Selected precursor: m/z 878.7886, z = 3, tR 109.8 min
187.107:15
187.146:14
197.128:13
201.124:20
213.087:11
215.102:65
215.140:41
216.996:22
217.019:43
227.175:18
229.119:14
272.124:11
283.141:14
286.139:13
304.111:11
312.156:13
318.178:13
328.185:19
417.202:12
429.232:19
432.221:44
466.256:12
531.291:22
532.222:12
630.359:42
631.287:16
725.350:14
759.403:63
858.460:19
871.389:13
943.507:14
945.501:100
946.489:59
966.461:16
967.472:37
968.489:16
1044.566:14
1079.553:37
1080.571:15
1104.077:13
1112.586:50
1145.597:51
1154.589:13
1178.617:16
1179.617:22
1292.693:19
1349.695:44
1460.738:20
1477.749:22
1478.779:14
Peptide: VDLTSDIGDLKQGFTVSVEVVNGNK (0.99)
Monoisotopic mass: 2633.3548 Da | Precursor error: -4.1 ppm | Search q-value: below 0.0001 | Measured neutral mass: 2633.344 Da
Peaks accounted for: 945.501 [y9]; 215.102 [b2]; 759.403 [y7]; 1145.597 [y11]; 1349.695 [y13]; 432.221 [y4]; 630.359 [y6]; 215.140 [internal LT]; 531.291 [y5]; 1477.749 [y14]; 1460.738 [y14-NH3]; 201.124 [internal TV]; 1292.693 [y12]; 429.232 [b4]; 858.460 [y8]; 328.185 [b3]; 631.287 [b6]; 1178.617 [b23-H2O²⁺]; 187.107 [a2]; 229.119 [internal DL]; 187.146 [internal LT-CO]; 1044.566 [y10]; 318.178 [y3]; 197.128 [internal LT-H2O]; 286.139 [internal DIG]; 304.111 [internal TSD]

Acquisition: This sample is of Streptococcus mutans serotype C origin. Sample conditions: material: cytoplasmic membrane; medium: Terleckyj defined medium; genotype: srtA deletion. Protease used: trypsin. Note that the instrument was Q Exactive HF.